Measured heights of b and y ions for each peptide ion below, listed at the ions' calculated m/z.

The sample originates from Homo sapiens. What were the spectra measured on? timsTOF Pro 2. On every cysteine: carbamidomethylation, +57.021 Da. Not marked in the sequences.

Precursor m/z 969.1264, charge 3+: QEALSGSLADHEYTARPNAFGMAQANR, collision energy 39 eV
442.230 / 100 [b4]
752.875 / 42 [y14++]
865.411 / 63 [b16++]
967.458 / 63 [y17++]
1024.971 / 72 [y18++]
1109.522 / 9 [b11]
1160.548 / 57 [y21++]
1189.059 / 50 [y22++]
1232.575 / 37 [y23++]
1324.635 / 63 [y25++]

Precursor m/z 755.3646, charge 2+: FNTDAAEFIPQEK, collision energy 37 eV
262.119 / 91 [b2]
276.155 / 85 [y2]
363.166 / 97 [b3]
478.193 / 76 [b4]
501.267 / 13 [y4]
549.230 / 92 [b5]
614.351 / 100 [y5]
620.267 / 76 [b6]
749.310 / 99 [b7]
761.419 / 45 [y6]
890.462 / 90 [y7]
896.378 / 63 [b8]
961.499 / 23 [y8]
1009.463 / 37 [b9]
1032.536 / 85 [y9]
1147.563 / 27 [y10]
1248.611 / 63 [y11]

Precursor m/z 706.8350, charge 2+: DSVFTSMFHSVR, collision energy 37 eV
274.187 / 71 [y2]
302.135 / 73 [b3]
361.219 / 66 [y3]
449.203 / 49 [b4]
498.278 / 92 [y4]
550.251 / 20 [b5]
645.347 / 40 [y5]
776.387 / 34 [y6]
863.419 / 49 [y7]
964.467 / 100 [y8]
1111.535 / 86 [y9]
1210.604 / 32 [y10]

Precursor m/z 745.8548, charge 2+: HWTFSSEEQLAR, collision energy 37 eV
324.146 / 84 [b2]
425.193 / 20 [b3]
616.341 / 25 [y5]
659.294 / 100 [b5]
919.448 / 35 [y8]
1066.516 / 38 [y9]
1167.564 / 47 [y10]
1353.643 / 38 [y11]

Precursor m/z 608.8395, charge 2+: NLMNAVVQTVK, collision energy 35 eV
228.134 / 31 [b2]
347.229 / 57 [y3]
359.175 / 67 [b3]
473.218 / 28 [b4]
475.287 / 34 [y4]
544.255 / 36 [b5]
574.356 / 54 [y5]
673.424 / 20 [y6]
744.461 / 37 [y7]
858.504 / 100 [y8]
989.545 / 29 [y9]
1102.629 / 29 [y10]

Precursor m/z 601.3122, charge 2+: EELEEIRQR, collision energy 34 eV
303.178 / 100 [y2]
459.279 / 39 [y3]
501.219 / 66 [b4]
572.363 / 39 [y4]
630.262 / 31 [b5]
701.405 / 24 [y5]
830.448 / 51 [y6]
899.447 / 22 [b7]
943.532 / 38 [y7]
1027.505 / 21 [b8]
1072.575 / 31 [y8]

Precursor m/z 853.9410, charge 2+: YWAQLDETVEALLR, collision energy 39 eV
350.150 / 70 [b2]
401.287 / 32 [y3]
421.187 / 69 [b3]
601.367 / 77 [y5]
662.330 / 26 [b5]
700.435 / 38 [y6]
777.357 / 48 [b6]
801.483 / 43 [y7]
906.399 / 95 [b7]
930.525 / 29 [y8]
1045.552 / 100 [y9]
1158.636 / 45 [y10]
1286.695 / 40 [y11]
1357.732 / 60 [y12]

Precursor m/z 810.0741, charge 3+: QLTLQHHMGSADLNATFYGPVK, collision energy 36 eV
343.198 / 35 [b3]
343.234 / 28 [y3]
400.255 / 49 [y4]
429.733 / 61 [b7++]
456.282 / 35 [b4]
495.253 / 66 [b8++]
523.764 / 60 [b9++]
563.319 / 27 [y5]
584.340 / 42 [b5]
602.798 / 51 [b11++]
612.817 / 59 [y11++]
648.335 / 23 [y12++]
660.312 / 89 [b12++]
691.851 / 41 [y13++]
710.387 / 41 [y6]
716.854 / 55 [b13++]
721.399 / 19 [b6]
773.875 / 43 [b14++]
809.394 / 100 [b15++]
811.435 / 45 [y7]
854.412 / 53 [y16++]
858.458 / 27 [b7]
882.472 / 19 [y8]
922.941 / 51 [y17++]
986.970 / 37 [y18++]
989.499 / 36 [b8]
996.515 / 27 [y9]
1043.512 / 49 [y19++]
1094.036 / 61 [y20++]
1109.599 / 23 [y10]
1141.555 / 17 [b21++]
1224.626 / 13 [y11]
1295.663 / 21 [y12]
1382.695 / 9 [y13]
1439.717 / 31 [y14]

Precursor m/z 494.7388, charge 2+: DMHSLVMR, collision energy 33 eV
306.159 / 47 [y2]
384.134 / 34 [b3]
405.228 / 36 [y3]
518.312 / 32 [y4]
605.344 / 100 [y5]
742.403 / 27 [y6]

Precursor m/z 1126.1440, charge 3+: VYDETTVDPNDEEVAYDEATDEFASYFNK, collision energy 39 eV
608.256 / 37 [b5]
658.320 / 31 [y5]
729.357 / 100 [y6]
808.372 / 65 [b7]
876.425 / 75 [y7]
1120.495 / 15 [y9]
1285.030 / 34 [y22++]
1292.579 / 40 [y11]

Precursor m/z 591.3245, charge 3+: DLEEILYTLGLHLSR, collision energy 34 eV
256.651 / 90 [y4++]
262.151 / 43 [y2]
358.161 / 82 [b3]
375.235 / 52 [y3]
448.769 / 59 [y8++]
487.203 / 58 [b4]
512.294 / 36 [y4]
530.301 / 100 [y9++]
625.378 / 18 [y5]
643.385 / 90 [y11++]
682.399 / 68 [y6]
795.484 / 40 [y7]
896.531 / 48 [y8]
1059.595 / 52 [y9]
1172.679 / 13 [y10]

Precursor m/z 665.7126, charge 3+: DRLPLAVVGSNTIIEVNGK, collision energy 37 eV
204.134 / 27 [y2]
298.182 / 28 [b5++]
318.177 / 50 [y3]
383.235 / 39 [b7++]
385.219 / 47 [b3]
417.246 / 11 [y4]
461.279 / 28 [b9++]
546.288 / 21 [y5]
595.356 / 54 [b5]
612.341 / 56 [b12++]
659.372 / 36 [y6]
666.393 / 93 [b6]
765.462 / 100 [b7]
772.456 / 54 [y7]
864.530 / 18 [b8]
873.504 / 38 [y8]
921.552 / 12 [b9]
987.547 / 22 [y9]
1008.584 / 47 [b10]
1074.579 / 34 [y10]
1122.627 / 25 [b11]
1131.600 / 18 [y11]
1223.674 / 11 [b12]

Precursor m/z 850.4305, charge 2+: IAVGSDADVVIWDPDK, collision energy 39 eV
359.193 / 100 [y3]
474.219 / 64 [y4]
543.277 / 51 [b6]
660.299 / 59 [y5]
828.410 / 41 [b9]
872.451 / 98 [y7]
1086.547 / 36 [y9]
1416.664 / 60 [y13]
1515.733 / 72 [y14]

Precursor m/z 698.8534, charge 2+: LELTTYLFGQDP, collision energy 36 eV
231.098 / 79 [y2]
243.134 / 100 [b2]
356.218 / 62 [b3]
676.330 / 12 [y6]
721.377 / 91 [b6]
834.461 / 81 [b7]
839.393 / 27 [y7]